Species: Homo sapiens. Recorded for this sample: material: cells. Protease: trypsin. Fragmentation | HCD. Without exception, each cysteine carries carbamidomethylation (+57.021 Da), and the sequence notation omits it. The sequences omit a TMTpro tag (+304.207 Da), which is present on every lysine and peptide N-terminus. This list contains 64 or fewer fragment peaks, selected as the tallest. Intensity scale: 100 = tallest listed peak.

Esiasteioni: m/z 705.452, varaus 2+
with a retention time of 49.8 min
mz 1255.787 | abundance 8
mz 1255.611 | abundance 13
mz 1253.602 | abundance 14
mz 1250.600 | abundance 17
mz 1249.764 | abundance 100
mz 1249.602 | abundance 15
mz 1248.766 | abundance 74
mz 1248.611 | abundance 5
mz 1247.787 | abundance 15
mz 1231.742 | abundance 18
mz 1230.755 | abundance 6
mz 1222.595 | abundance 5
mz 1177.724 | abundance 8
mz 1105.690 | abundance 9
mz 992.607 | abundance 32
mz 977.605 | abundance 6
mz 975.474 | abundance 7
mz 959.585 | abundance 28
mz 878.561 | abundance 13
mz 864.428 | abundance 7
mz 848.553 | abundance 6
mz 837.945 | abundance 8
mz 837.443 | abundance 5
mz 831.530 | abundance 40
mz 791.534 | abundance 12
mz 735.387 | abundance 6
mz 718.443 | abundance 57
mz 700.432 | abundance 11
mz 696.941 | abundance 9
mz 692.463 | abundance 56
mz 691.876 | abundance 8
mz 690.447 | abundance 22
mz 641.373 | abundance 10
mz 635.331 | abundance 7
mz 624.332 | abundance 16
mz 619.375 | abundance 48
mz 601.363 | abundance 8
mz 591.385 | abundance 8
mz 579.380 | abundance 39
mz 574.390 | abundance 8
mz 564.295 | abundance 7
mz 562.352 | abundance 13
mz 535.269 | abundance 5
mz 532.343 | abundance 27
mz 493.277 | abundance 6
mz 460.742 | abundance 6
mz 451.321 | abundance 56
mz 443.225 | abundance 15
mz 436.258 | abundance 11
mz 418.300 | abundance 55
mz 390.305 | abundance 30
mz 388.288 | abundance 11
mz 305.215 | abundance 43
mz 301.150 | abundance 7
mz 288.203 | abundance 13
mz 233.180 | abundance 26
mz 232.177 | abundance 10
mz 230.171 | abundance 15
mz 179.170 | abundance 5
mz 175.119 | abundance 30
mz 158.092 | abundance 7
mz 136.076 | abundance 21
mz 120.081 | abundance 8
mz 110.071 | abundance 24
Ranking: {"INSVLQK": 0.99}
Explained intensity: 50% | Bonds covered: 6 of 6 | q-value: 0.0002 | Protein match: Anoctamin-1 (ANO1, Q5XXA6) | Location: 194-200 | Measured neutral mass: 1408.889 Da | Residues the ladder does not order: none
Labelled peaks: y1 451.32, y2 579.38, y3 692.46, y4 791.53, y5 878.56, y6 992.61, b1 418.30, b2 532.34, b3 619.38, b4 718.44, b5 831.53, b6 959.59, y2-NH3 562.35, b3-H2O 601.36, b4-H2O 700.43, a1 390.31, a3 591.39, a4 690.45, parent-NH3^2 696.94, internal NSV 301.15, tag ion 305.22